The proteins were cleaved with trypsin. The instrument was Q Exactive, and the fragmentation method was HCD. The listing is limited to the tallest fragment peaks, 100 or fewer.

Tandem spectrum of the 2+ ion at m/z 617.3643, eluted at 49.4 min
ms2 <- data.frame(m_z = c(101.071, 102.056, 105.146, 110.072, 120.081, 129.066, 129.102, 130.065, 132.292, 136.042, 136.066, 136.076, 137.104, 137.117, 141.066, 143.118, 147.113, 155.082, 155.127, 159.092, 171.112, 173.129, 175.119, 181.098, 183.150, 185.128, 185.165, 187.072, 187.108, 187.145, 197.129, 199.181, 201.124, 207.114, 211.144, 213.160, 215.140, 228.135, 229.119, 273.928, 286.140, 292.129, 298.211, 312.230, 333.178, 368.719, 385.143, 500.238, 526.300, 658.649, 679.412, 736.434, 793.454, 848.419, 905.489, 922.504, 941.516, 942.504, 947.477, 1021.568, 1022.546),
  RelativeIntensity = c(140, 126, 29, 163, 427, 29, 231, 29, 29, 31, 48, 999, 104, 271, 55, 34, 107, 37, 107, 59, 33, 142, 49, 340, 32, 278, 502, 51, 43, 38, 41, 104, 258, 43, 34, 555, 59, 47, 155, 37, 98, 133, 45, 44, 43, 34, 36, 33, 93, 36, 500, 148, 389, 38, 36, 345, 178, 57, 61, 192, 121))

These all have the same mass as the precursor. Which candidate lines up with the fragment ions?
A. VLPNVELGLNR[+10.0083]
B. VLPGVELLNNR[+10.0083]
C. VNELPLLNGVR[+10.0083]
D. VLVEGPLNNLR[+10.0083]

The answer is D.

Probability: 99%
Peak assignments: {"b2": 213.160, "a2": 185.165, "y7": 793.454, "y8": 922.504, "y1": 185.128, "y9": 1021.568, "y6": 736.434, "imm E": 102.056, "internal VEG": 286.140, "y4": 526.300, "y2": 298.211, "b3": 312.230, "y8-NH3": 905.489, "y6²⁺": 368.719}